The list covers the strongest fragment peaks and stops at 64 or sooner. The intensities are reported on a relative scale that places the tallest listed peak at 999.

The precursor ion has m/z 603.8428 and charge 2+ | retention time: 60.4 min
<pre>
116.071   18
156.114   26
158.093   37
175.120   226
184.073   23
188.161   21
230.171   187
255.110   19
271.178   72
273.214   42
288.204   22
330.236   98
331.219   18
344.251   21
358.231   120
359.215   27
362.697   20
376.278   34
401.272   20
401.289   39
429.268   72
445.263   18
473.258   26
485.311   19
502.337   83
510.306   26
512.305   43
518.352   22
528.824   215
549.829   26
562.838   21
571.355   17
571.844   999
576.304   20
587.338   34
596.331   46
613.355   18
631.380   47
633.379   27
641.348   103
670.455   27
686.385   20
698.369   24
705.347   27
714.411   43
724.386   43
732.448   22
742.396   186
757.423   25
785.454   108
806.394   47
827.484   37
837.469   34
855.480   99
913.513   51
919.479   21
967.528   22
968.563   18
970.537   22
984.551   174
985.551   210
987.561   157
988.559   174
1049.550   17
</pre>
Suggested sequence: (+229.16)-QAM(+15.99)ETIIR
Assignment confidence: very high, 99%
PTMs: a TMT 6/10/11-plex tag on the N-terminus and oxidation on M3; Elemental formula: C48[13C]4H92N13[15N]O16S; Theoretical neutral mass: 1205.6641 Da; Matched intensity: 59%; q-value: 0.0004; Neutral mass: 1205.671 Da; Residues the ladder does not order: none
Peak assignments: 571.844 parent-CH4SO++, 175.120 y1, 230.171 tag ion, 742.396 b5-CH4SO, 358.231 b1, 785.454 y7-CH4SO, 641.348 b4-CH4SO, 855.480 b6-CH4SO, 330.236 a1, 502.337 y4, 429.268 b2, 271.178 y2-NH3, 631.380 y5, 806.394 b5, 512.305 b3-CH4SO, 401.289 y3, 158.093 y1-NH3, 705.347 b4, 288.204 y2, 919.479 b6, 576.304 b3, 401.272 a2, 485.311 y4-NH3, 968.563 b7-CH4SO

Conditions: Material from Desulfitobacterium hafniense DCB-2 was analysed. The sample: strain: DCB-2; material: cells; extract: OFF-Gel peptide fraction; fraction: 06. The digest was prepared with trypsin. Run on Orbitrap Fusion Lumos, fragmented with HCD.